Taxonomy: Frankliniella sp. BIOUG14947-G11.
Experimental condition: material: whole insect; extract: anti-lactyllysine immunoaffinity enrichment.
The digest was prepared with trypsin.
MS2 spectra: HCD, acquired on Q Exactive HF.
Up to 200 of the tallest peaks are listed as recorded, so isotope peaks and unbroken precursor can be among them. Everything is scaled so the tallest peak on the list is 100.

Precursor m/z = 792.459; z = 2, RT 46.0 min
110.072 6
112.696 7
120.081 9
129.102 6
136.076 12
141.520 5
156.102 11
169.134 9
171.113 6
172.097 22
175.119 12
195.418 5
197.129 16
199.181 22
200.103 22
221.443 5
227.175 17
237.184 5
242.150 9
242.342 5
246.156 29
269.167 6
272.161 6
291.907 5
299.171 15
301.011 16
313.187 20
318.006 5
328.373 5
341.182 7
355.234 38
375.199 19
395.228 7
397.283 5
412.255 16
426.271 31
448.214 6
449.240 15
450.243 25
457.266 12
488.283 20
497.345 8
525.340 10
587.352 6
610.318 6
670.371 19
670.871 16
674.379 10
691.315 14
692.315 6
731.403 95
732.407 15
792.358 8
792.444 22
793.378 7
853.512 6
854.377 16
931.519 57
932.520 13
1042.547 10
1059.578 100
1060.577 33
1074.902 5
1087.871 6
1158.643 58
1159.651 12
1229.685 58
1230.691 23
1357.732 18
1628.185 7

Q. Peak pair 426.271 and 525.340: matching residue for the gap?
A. Gap 99.069: valine (V), residue mass 99.068.

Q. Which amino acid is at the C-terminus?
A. R = arginine.

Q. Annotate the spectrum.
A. 171.113 (internal AV) | 175.119 (y(1)+) | 199.181 (a(2)+) | 200.103 (internal QA) | 227.175 (b(2)+) | 242.150 (internal LQ) | 246.156 (y(2)+) | 299.171 (internal QAV) | 313.187 (internal LQA) | 355.234 (b(3)+) | 375.199 (y(3)+) | 412.255 (internal LQAV) | 426.271 (b(4)+) | 488.283 (y(4)+) | 497.345 (a(5)+) | 525.340 (b(5)+) | 587.352 (y(5)+) | 670.371 (y(12)-H2O++) | 670.871 (y(12)-H2O++ M+1) | 674.379 (y(6)+) | 731.403 (y(7)+) | 732.407 (y(7)+ M+1) | 853.512 (b(7)+) | 931.519 (y(8)+) | 932.520 (y(8)+ M+1) | 1042.547 (y(9)-NH3+) | 1059.578 (y(9)+) | 1060.577 (y(9)+ M+1) | 1158.643 (y(10)+) | 1159.651 (y(10)+ M+1) | 1229.685 (y(11)+) | 1230.691 (y(11)+ M+1) | 1357.732 (y(12)+)

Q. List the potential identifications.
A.
1. ILQAVQK(lac)GSVLEAR 0.90

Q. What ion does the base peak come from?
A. The signal at m/z 1059.578 corresponds to y(9)+, namely the last 9 residues (QKGSVLEAR), charge 1+.